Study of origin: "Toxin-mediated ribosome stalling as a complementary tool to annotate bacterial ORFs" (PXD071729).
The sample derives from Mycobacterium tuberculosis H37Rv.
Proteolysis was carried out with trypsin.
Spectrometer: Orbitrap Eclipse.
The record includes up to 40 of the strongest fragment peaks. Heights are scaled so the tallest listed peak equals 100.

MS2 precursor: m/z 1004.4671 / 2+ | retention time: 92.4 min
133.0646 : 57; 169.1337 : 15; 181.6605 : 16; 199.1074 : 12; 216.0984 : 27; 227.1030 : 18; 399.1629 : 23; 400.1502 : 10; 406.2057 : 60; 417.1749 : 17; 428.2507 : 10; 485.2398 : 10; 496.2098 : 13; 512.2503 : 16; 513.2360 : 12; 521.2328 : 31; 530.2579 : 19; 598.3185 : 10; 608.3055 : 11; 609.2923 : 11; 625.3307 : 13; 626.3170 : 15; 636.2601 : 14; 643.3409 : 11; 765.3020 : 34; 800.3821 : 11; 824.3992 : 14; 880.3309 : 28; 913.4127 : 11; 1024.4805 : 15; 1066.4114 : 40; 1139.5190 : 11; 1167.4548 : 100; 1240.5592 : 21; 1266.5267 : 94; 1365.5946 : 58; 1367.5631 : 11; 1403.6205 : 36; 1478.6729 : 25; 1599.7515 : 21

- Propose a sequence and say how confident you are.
  TNNSLLVVTWDEDDGSSR
Reliability: 0.99

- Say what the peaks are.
  y4 = 406.2057, y5 = 521.2328, y6 = 636.2601, y7 = 765.3020, y8 = 880.3309, y9 = 1066.4114, y10 = 1167.4548, y11 = 1266.5267, y12 = 1365.5946, y13 = 1478.6729, b2 = 216.0984, b4 = 417.1749, b5 = 530.2579, b6 = 643.3409, b4-H2O = 399.1629, b4-NH3 = 400.1502, b5-H2O = 512.2503, b5-NH3 = 513.2360, b6-H2O = 625.3307, b6-NH3 = 626.3170, internal NSLL = 428.2507